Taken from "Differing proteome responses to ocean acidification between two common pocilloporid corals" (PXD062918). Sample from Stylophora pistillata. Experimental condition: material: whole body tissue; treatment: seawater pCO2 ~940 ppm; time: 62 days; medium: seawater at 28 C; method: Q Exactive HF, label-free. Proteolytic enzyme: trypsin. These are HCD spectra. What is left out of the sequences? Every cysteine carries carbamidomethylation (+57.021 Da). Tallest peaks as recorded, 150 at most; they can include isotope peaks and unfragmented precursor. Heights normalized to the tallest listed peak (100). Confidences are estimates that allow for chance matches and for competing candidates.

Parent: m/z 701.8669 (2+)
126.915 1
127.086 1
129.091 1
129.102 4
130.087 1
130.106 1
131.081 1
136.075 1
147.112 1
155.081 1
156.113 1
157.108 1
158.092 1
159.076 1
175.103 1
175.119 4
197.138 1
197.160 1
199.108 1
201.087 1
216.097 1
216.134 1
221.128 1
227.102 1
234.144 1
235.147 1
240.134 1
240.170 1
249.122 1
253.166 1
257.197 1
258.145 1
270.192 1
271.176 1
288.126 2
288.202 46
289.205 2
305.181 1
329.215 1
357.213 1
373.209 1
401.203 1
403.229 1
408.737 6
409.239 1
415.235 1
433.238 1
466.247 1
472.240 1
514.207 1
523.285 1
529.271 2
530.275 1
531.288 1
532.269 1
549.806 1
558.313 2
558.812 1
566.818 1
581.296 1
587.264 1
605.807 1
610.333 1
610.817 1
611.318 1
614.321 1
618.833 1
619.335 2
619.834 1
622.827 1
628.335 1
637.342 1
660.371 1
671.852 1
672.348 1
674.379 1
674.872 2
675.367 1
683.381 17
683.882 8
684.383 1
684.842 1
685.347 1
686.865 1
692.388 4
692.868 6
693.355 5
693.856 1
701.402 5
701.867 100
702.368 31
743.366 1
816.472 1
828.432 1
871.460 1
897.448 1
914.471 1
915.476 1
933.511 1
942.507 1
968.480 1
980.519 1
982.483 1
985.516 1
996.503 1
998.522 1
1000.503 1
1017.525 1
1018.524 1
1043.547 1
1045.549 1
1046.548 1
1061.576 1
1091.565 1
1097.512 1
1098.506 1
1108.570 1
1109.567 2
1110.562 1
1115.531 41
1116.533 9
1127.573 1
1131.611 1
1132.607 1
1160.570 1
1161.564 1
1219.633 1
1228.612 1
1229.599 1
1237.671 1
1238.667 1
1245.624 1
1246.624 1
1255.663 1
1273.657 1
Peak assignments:
| m/z | ion |
|---|---|
| 175.119 | y1 +R |
| 288.202 | y2 +L |
| 403.229 | y3 +D |
| 532.269 | y4 +E |
| 660.371 | y5 +K |
| 816.472 | y6 +R |
| 408.737 | y6++ |
| 466.247 | y7++ +D |
| 558.313 | y9++ +IA |
| 622.827 | y10++ +E |
| 159.076 | b2 +SA |
| 401.203 | b4 +EI |
| 472.240 | b5 +A |
| 587.264 | b6 +D |
| 743.366 | b7 +R |
| 871.460 | b8 +K |
| 1000.503 | b9 +E |
| 1115.531 | b10 +D |
| 1228.612 | b11 +L |
| 157.108 | y1-H2O |
| 158.092 | y1-NH3 |
| 270.192 | y2-H2O |
| 271.176 | y2-NH3 |
| 914.471 | y7-NH3 |
| 614.321 | y10-NH3++ |
| 1097.512 | b10-H2O |
| 1098.506 | b10-NH3 |
| 605.807 | b11-H2O++ |
| 131.081 | a2 |
| 373.209 | a4 |
| 693.355 | precursor-NH3++ |
| 701.867 | precursor++ |
| 201.087 | int AE |
| 240.134 | int KE-H2O |
| 258.145 | int KE |
| 529.271 | int DRKE |
| 289.205 | y2 isotope |
| 409.239 | y6++ isotope |
| 530.275 | int DRKE isotope |
| 558.812 | y9++ isotope |
| 693.856 | precursor-NH3++ isotope |
| 702.368 | precursor++ isotope |
| 915.476 | y7-NH3 isotope |
| 1116.533 | b10 isotope |
Sequence: SAEIADRKEDLR
Match probability: 99%
Formula: C57H99N19O22; Mass error: -1.4 ppm; Intensity explained: 76%; Protein match: Spectrin alpha chain, non-erythrocytic 1 (Sptan1, A0A2B4S4N9); Protein positions: 2294-2305; Species: Stylophora pistillata; Observed mass: 1401.719 Da; Order taken from the database: S1-A2